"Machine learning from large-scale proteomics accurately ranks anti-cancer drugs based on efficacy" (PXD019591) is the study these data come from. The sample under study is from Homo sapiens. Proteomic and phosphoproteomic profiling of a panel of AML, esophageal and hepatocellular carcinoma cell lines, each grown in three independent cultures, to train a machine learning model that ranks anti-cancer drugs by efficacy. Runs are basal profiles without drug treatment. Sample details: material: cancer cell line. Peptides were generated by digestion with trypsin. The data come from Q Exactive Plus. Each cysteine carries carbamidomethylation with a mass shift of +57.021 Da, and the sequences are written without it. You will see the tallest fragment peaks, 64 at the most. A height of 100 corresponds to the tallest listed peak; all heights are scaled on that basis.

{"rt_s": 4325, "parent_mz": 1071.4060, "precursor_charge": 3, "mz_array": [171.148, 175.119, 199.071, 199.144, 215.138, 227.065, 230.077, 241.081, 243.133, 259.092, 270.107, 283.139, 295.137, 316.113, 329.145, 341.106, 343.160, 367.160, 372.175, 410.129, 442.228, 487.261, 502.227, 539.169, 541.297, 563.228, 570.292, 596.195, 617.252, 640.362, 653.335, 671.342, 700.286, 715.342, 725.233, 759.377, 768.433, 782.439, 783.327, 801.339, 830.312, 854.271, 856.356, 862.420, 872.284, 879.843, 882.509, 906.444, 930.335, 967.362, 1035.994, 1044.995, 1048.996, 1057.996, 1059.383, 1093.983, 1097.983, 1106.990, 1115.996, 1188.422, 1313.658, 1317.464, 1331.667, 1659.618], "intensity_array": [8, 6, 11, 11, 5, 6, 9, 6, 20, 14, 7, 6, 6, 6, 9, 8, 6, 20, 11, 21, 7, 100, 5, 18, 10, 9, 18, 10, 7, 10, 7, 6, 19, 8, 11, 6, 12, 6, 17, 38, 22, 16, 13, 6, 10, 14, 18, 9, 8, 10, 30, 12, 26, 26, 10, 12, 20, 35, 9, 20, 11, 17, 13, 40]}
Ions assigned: {"y4+": 563.228, "y5+": 700.286, "y7+": 930.335, "y8+": 1059.383, "y9+": 1188.422, "y10+": 1317.464, "y14+": 1659.618, "y14++": 830.312, "y15++": 879.843, "b2-H2O+": 227.065, "b3-H2O+": 341.106, "b8-H3PO4+": 872.284}
Best match: EDNS[Phospho]EGEEILEEVGGDLEEEDDHHMEF
Est. probability: 0.90
Mods: phosphorylation on S4 | Precursor mass error: -0.3 ppm | Intensity explained: 20%